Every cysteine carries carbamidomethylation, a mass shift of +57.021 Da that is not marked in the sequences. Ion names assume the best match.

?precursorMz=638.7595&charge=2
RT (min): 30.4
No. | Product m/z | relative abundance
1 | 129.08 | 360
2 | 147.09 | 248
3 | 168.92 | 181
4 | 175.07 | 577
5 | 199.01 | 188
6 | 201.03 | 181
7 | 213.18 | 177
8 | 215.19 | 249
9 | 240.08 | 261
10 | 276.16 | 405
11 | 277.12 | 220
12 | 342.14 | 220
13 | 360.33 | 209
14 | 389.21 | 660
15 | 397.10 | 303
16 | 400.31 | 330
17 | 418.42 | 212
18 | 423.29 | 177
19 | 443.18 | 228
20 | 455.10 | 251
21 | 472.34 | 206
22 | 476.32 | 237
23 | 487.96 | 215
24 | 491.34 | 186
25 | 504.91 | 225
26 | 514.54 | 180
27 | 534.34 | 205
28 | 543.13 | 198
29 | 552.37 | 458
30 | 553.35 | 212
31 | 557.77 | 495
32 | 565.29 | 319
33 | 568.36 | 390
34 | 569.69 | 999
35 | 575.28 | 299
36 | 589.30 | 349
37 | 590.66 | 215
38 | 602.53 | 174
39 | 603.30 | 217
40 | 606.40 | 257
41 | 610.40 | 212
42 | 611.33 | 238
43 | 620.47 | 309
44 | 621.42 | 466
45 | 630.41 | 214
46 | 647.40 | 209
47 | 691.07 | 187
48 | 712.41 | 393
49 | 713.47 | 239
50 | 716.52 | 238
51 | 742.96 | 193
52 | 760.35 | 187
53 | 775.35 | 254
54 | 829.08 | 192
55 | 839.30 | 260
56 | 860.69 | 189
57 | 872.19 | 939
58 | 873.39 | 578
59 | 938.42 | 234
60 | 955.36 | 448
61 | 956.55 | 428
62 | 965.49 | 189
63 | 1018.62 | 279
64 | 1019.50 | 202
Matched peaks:
175.07 → y1
240.08 → b2-H2O
276.16 → y2
389.21 → y3
534.34 → y4-H2O
552.37 → y4
553.35 → y4 iso1
565.29 → b4
712.41 → y5
713.47 → y5 iso1
872.19 → y6
873.39 → y6 iso1
Assignment: EQM(ox)CCYLTR
Confidence: 0.99
Monoisotopic mass: 1275.5046 Da
Error: -0.1 ppm
Share of listed intensity explained: 28%
Cleavages seen: 6 of 8
Precursor neutral mass: 1275.504 Da
Stretches of unproven order: E1-M3

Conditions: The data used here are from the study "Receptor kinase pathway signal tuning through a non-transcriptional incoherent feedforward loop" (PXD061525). Derived from Arabidopsis thaliana. Recorded for this sample: treatment: CLE45 peptide; material: roots; dose: 20 nM; time: 3 h treatment; extract: anti-GFP immunoprecipitate, gel lane 15-250 kDa. Proteolysis: trypsin. MS instrument: Orbitrap Fusion. Expect fragment mass errors of up to 0.5 m/z.